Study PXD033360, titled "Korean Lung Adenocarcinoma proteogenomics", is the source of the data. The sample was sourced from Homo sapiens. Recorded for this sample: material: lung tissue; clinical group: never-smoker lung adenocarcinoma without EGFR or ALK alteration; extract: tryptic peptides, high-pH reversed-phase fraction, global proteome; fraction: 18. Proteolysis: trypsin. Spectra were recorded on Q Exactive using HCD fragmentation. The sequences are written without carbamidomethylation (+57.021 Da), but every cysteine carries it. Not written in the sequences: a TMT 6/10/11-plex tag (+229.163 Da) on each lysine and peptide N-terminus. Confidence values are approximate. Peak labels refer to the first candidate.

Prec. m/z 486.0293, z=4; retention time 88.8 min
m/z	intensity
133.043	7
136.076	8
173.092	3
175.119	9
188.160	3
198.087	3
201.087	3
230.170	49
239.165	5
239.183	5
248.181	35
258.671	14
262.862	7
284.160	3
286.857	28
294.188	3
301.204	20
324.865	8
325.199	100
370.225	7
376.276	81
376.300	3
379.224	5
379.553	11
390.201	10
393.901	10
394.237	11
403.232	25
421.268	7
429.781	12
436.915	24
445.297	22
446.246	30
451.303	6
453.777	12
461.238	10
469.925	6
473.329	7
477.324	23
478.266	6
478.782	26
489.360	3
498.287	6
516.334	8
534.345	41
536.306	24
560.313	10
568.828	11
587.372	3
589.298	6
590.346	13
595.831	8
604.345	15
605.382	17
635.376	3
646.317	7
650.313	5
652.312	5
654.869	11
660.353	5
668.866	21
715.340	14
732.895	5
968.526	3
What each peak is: y1+ = 376.276, y2+ = 477.324, y2++ = 239.165, y3+ = 534.345, y4+ = 605.382, y6++ = 403.232, y7+ = 968.526, b3++ = 429.781, b3+++ = 286.857, b4+++ = 325.199, b5++ = 568.828, b5+++ = 379.553, b6++ = 604.345, b7++ = 668.866, b7+++ = 446.246, b8+++ = 469.925, b9++ = 732.895, y3-H2O+ = 516.334, y3-H2O++ = 258.671, y4-H2O+ = 587.372, y4-H2O++ = 294.188, b3-NH3++ = 421.268, b4-NH3++ = 478.782, b5-NH3++ = 560.313, b6-NH3++ = 595.831, b7-NH3++ = 660.353, internal AE-CO = 173.092, internal AE = 201.087, immonium Y = 136.076, intact tag = 230.170
Leading candidate: RKDDYAEAGTK, firm
Modifications: only the fixed ones
Molecular formula: C76[13C]12H144N19[15N]3O26
Calculated mass: 1940.0936 Da
Intensity explained: 64%
Cleavages seen: 8 of 10
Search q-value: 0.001
Organism: Homo sapiens
Stretches of unproven order: R1-D3